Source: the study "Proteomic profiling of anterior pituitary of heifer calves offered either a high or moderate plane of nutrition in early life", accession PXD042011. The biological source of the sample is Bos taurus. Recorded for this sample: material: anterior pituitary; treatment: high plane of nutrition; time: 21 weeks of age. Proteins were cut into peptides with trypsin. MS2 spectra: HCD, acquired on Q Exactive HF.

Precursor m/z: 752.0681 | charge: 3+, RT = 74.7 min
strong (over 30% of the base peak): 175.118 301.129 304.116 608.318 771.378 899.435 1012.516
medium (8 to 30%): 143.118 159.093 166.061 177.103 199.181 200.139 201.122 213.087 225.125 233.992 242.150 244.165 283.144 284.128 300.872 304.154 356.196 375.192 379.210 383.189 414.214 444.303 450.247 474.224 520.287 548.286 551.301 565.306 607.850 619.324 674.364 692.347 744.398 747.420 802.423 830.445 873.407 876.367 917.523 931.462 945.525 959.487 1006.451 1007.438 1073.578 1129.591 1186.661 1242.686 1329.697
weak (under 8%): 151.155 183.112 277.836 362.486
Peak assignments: 175.118: y1, 200.139: internal AK, 213.087: internal PD, 242.150: internal LQ, 379.210: y3, 450.247: y4, 520.287: a5, 548.286: b5, 551.301: y5, 565.306: b11(2+), 608.318: y6, 619.324: b6, 747.420: b7, 771.378: y7, 899.435: y8, 959.487: b9, 1012.516: y9, 1129.591: b11, 1242.686: b12
ID: [Gln->pyro-Glu]-QSVLHAKPDGLILQYGTAGFR - 0.99
Mods: cyclisation to pyroglutamate on the N-terminus | Calculated mass: 2253.1906 Da | Share of listed intensity explained: 48% | Cleavages seen: 13 of 20 | Source protein: Phosphoacetylglucosamine mutase (PGM3, A0A3Q1LUV2) | Protein positions: 190-210 | Species: Bos taurus | Observed mass: 2253.182 Da | Order not fixed by the main ion series: Q1-H5, P8-D9, G10-L11, G19-F20